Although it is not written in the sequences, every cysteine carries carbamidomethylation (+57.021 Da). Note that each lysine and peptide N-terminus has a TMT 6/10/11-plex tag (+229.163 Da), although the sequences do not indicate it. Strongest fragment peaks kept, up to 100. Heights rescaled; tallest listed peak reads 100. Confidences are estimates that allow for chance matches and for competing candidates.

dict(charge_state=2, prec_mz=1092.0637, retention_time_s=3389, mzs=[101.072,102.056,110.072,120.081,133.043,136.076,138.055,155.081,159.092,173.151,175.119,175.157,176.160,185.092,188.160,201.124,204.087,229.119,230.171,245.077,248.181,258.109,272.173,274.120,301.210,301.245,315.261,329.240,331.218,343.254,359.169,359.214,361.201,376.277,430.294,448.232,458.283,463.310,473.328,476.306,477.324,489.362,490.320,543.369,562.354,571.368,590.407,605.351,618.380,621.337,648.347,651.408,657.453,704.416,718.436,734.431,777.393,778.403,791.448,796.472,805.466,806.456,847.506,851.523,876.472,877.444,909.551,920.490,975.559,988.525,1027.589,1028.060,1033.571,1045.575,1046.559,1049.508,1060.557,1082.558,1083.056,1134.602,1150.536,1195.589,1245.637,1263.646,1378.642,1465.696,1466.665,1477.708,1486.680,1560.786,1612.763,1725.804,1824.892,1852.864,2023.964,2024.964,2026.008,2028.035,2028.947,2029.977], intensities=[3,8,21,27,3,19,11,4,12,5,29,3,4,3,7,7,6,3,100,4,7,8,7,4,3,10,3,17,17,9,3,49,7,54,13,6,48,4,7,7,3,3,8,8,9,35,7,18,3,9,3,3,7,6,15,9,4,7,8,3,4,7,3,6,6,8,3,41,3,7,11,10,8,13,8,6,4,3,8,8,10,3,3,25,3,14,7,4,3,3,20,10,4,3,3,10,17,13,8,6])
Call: EVIFSDITENSATVSWR (confident)
Calculated monoisotopic mass: 2182.1109 Da
Error: +0.9 ppm
Organism: Homo sapiens
Precursor neutral mass: 2182.113 Da
Fragment matches: 230.171 whole tag; 359.214 b1; 458.283 b2; 920.490 b6; 571.368 b3; 175.119 y1; 120.081 imm F; 1263.646 b9; 1612.763 y14; 331.218 a1; 718.436 b4; 1465.696 y13; 430.294 a2; 159.092 imm W; 1150.536 y10; 1033.571 b7; 102.056 imm E; 543.369 a3; 1083.056 prec-H2O++; 1134.602 b8; 361.201 y2; 448.232 y3; 1049.508 y9; 805.466 b5; 1824.892 y16; 648.347 y5; 1245.637 b9-H2O; 1378.642 y12

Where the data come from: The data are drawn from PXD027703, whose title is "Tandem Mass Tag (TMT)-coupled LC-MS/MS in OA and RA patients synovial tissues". The specimen is from Homo sapiens. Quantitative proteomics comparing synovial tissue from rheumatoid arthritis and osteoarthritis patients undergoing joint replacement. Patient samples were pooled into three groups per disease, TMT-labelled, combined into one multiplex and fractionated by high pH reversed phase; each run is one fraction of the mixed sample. Sample conditions: run type: fraction series; material: synovial tissue; mixed groups: rheumatoid arthritis pools and osteoarthritis pools; extract: high pH reversed-phase peptide fraction. Digestion of the proteins employed trypsin. Mass spectrometer Q Exactive, fragmentation HCD.